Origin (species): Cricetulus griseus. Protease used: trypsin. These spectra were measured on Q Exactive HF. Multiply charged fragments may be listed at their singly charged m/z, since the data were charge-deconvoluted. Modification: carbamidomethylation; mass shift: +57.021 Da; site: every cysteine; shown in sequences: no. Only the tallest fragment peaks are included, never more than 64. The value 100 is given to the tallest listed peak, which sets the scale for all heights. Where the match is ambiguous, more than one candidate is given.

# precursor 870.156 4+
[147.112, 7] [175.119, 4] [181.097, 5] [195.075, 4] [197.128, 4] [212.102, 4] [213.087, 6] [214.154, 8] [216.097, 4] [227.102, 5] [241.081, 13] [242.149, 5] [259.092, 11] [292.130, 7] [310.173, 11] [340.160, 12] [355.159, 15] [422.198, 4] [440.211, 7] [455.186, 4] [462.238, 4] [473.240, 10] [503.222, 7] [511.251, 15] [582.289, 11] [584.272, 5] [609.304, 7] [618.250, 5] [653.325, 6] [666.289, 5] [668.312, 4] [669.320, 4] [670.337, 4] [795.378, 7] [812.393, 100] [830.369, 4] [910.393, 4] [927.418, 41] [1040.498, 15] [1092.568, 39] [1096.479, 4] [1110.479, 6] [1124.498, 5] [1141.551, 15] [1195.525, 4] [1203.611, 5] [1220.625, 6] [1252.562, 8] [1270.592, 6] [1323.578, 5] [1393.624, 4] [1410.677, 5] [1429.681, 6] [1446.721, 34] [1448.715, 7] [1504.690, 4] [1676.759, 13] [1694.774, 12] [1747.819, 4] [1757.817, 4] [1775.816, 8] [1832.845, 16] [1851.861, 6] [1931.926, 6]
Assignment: QLSQAAAAAATNHTADN(deam)GVGVEEETLDPNQYYK - 0.35; QLSQAAAAAATN(deam)HTADNGVGVEEETLDPNQYYK - 0.25; QLSQAAAAAATNHTADNGVGVEEETLDPNQYYK at M+1 - 0.10; Q(deam)LSQAAAAAATNHTADNGVGVEEETLDPNQYYK - 0.10
Neutral mass: 3476.595 Da
Peak labels (first sequence):
812.393 y6
927.418 y7
1832.845 b20-H2O
1040.498 y8
1141.551 y9
511.251 b5-NH3
1676.759 b18-H2O
241.081 int(EE-H2O)
1694.774 b18
340.160 int(PNQ)
259.092 int(EE)
582.289 b6-NH3
310.173 y2
473.240 y3
1775.816 b19-H2O
214.154 a2
292.130 int(QY)
440.211 b4-NH3
147.112 y1
503.222 int(PNQY)
609.304 b13-H2O²⁺
213.087 int(DP)
1270.592 y10
1931.926 b21-H2O
653.325 b7-NH3
242.149 b2
666.289 int(PNQYY)
584.272 y4-NH3
212.102 int(PN)
216.097 int(SQ)
910.393 y7-NH3
455.186 int(DPNQ)